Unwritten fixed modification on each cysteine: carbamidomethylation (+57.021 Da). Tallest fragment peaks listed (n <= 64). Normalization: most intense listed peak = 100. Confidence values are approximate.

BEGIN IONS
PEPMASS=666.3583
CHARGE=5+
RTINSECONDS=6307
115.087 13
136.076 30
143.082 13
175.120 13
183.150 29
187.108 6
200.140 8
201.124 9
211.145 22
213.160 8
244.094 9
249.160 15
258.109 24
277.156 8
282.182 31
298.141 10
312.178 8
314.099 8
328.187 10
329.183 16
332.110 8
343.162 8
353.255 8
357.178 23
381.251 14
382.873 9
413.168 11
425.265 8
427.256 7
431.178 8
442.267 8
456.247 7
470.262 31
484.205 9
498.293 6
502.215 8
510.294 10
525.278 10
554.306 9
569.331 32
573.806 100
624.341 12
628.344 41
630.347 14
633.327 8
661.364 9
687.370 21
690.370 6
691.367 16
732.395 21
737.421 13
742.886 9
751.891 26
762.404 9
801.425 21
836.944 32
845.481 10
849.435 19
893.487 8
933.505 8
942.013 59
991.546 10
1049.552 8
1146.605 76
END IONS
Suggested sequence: AADVLVYLADDTVVPLAVENLPSLSAHELHR
Probability correct: 0.99
Also possible: none found
Modified residues: none; Chemical formula: C149H239N39O47; Share of listed intensity explained: 91%; Source protein: FERM domain-containing protein 8 (FRMD8, Q9BZ67); Residues: 29-59; Organism: Homo sapiens; Measured neutral mass: 3326.755 Da; Order taken from the database: A9-V13, S23-L24
Marked peaks: 115.087 (a2), 136.076 (immonium Y), 143.082 (b2), 175.120 (y1), 183.150 (int. PL-CO), 201.124 (int. TV), 211.145 (int. PL), 213.160 (int. VL), 244.094 (int. EN), 249.160 (int. YL-CO), 258.109 (b3), 277.156 (int. YL), 282.182 (int. PLA), 312.178 (y2), 314.099 (int. DDT-H2O), 328.187 (int. DVL), 329.183 (a4), 332.110 (int. DDT), 343.162 (int. VEN), 357.178 (b4), 381.251 (int. VPLA), 382.873 (y10^3+), 425.265 (y3), 427.256 (int. DVLV), 431.178 (int. DDTV), 442.267 (a5), 456.247 (int. VENL), 470.262 (b5), 510.294 (int. PLAVE), 525.278 (y9^2+), 554.306 (y4), 569.331 (b6), 573.806 (y10^2+), 624.341 (int. PLAVEN), 628.344 (y17^3+), 630.347 (y11^2+), 661.364 (y18^3+), 687.370 (y12^2+), 691.367 (y5), 732.395 (b7), 742.886 (y13-H2O^2+), 751.891 (y13^2+), 762.404 (y6), 801.425 (y14^2+), 836.944 (y15^2+), 845.481 (b8), 849.435 (y7), 893.487 (y16^2+), 933.505 (y17-NH3^2+), 942.013 (y17^2+), 991.546 (y18^2+), 1049.552 (y9), 1146.605 (y10)

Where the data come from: The sample originates from Homo sapiens. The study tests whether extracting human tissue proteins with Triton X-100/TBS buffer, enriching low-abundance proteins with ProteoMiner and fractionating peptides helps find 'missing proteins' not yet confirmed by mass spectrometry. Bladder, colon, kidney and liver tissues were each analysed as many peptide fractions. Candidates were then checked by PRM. Enzymatic digestion was performed using trypsin. For these spectra the fragmentation method was HCD.